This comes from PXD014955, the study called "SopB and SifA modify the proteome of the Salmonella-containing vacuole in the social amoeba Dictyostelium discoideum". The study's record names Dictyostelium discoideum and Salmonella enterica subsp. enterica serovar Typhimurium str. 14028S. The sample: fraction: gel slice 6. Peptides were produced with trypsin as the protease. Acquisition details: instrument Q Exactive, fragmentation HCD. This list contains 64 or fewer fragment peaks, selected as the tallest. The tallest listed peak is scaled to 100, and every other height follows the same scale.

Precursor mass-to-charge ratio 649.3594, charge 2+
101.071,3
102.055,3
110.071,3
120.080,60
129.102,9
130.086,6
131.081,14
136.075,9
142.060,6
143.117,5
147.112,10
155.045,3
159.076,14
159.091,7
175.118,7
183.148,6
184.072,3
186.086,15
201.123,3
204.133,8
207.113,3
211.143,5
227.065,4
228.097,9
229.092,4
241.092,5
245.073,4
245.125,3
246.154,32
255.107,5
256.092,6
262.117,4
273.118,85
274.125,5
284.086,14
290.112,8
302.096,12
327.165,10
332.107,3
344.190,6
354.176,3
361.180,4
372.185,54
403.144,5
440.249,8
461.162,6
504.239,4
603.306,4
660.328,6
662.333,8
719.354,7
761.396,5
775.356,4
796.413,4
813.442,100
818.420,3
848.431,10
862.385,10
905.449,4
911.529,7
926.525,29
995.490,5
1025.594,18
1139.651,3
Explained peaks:
813.442	y7
273.118	b2
372.185	b3
246.154	y2
926.525	y8
1025.594	y9
159.076	b1
131.081	a1
175.118	y1
256.092	b2-17
344.190	a3
183.148	int. IP-28
255.107	b2-18
211.143	int. IP
603.306	y5
227.065	int. ED-18
361.180	y3
245.073	int. ED
796.413	y7-17
245.125	a2
102.055	imm E
354.176	b3-18
Top hit: (cam)-TNVIPIIEDAR, 0.85; else something unlisted, 0.15
PTMs: carbamidomethylation on the N-terminus
Formula: C56H96N16O19
Theoretical neutral mass: 1296.7038 Da
Precursor mass error: +0.4 ppm
Explained intensity: 56%
Bond coverage: 8 of 10
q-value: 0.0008
From protein: rRNA 2'-O-methyltransferase fibrillarin (fbl, Q55CW0)
Protein's organism: Dictyostelium discoideum
Neutral mass: 1296.704 Da
Stretches of unproven order: P5-I6, I7-E8